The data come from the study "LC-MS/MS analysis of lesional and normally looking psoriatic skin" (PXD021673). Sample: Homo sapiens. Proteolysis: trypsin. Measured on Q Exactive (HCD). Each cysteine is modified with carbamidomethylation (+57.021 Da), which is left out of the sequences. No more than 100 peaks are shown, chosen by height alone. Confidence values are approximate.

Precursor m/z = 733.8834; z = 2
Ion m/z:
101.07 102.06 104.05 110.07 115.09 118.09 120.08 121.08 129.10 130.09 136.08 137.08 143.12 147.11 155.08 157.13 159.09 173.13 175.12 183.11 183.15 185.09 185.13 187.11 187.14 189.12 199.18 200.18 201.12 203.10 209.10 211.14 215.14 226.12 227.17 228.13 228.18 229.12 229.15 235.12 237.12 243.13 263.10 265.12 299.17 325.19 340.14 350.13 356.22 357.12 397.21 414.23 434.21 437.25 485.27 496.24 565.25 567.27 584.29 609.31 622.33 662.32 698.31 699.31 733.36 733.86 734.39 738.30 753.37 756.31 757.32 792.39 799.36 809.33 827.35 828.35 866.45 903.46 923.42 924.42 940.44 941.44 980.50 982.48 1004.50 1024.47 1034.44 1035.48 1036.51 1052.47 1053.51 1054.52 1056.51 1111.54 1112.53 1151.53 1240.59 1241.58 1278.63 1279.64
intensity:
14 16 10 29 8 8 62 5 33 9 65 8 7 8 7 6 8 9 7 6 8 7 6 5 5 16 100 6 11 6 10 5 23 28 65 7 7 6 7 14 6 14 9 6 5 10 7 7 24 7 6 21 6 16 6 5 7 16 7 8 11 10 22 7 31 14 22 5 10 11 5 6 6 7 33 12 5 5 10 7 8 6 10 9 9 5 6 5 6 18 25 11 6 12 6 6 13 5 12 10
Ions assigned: 189.12: y2 +VA; 414.23: y4 +PQ; 485.27: y5 +A; 622.33: y6 +H; 753.37: y7 +M; 866.45: y8 +L; 980.50: y9 +N; 1111.54: y10 +M; 1240.59: y11 +E; 227.17: b2 +LL; 356.22: b3 +E; 982.48: b8; 1053.51: b9 +A; 1278.63: b11 +PQ; 299.17: y3-H2O; 397.21: y4-NH3; 567.27: b10-NH3++; 199.18: a2; 325.19: int(PQV); 340.14: int(MHA); 434.21: int(HAPQ); 496.24: int(NLMH); 101.07: immonium Q; 102.06: immonium E; 104.05: immonium M; 110.07: immonium H; 200.18: a2 13C; 228.18: b2 13C; 1241.58: y11 13C; 1279.64: b11 13C
Call: LLEMNLMHAPQVA (90%)
Modifications: none
Chemical formula: C64H107N17O18S2
Calculated monoisotopic mass: 1465.7421 Da
Precursor error: +6.9 ppm
Intensity explained: 38%
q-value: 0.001
Protein match: Clathrin heavy chain 1 (CLTC, Q00610)
Protein's organism: Homo sapiens
Observed mass: 1465.752 Da
Specificity: one end was not made by the enzyme